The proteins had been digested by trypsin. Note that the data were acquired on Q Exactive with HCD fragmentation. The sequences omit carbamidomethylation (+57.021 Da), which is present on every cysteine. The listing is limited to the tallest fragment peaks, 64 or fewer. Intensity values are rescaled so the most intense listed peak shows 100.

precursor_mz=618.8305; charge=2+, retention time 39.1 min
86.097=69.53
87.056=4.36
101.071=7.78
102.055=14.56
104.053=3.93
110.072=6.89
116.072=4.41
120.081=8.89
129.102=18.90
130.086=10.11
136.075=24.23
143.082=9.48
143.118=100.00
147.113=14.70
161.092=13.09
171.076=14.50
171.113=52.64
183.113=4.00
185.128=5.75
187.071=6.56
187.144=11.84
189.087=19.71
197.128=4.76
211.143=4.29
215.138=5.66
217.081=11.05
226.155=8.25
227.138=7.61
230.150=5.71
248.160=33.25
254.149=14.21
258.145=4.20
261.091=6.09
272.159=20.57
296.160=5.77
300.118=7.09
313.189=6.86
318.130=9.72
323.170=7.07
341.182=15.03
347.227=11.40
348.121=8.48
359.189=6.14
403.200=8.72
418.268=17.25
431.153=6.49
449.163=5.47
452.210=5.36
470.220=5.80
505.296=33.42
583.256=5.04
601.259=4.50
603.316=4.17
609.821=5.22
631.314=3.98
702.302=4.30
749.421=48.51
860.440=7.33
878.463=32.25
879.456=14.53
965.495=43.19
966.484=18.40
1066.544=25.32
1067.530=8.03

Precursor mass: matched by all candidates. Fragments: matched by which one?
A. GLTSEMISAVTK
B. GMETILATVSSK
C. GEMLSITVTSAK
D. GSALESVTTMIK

Candidate A: GLTSEMISAVTK. Matches (b and y ions) = 12 for A, 1 for B, 4 for C and 1 for D.

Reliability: 0.99
Matched peaks: 147.113 [y1+ +K]; 248.160 [y2+ +T]; 347.227 [y3+ +V]; 418.268 [y4+ +A]; 505.296 [y5+ +S]; 749.421 [y7+ +MI]; 878.463 [y8+ +E]; 965.495 [y9+ +S]; 1066.544 [y10+ +T]; 171.113 [b2+ +GL]; 272.159 [b3+ +T]; 359.189 [b4+ +S]; 129.102 [y1-H2O+]; 130.086 [y1-NH3+]; 230.150 [y2-H2O+]; 254.149 [b3-H2O+]; 341.182 [b4-H2O+]; 470.220 [b5-H2O+]; 601.259 [b6-H2O+]; 143.118 [a2+]; 609.821 [parent-H2O++]; 161.092 [internal TS-CO]; 171.076 [internal TS-H2O]; 187.144 [internal LT-CO]; 189.087 [internal TS]; 197.128 [internal LT-H2O]; 215.138 [internal LT]; 217.081 [internal SE]; 258.145 [internal SAV]; 261.091 [internal EM]; 300.118 [internal TSE-H2O]; 318.130 [internal TSE]; 348.121 [internal SEM]; 403.200 [internal MISA]; 86.097 [imm. L/I]; 102.055 [imm. E]; 104.053 [imm. M]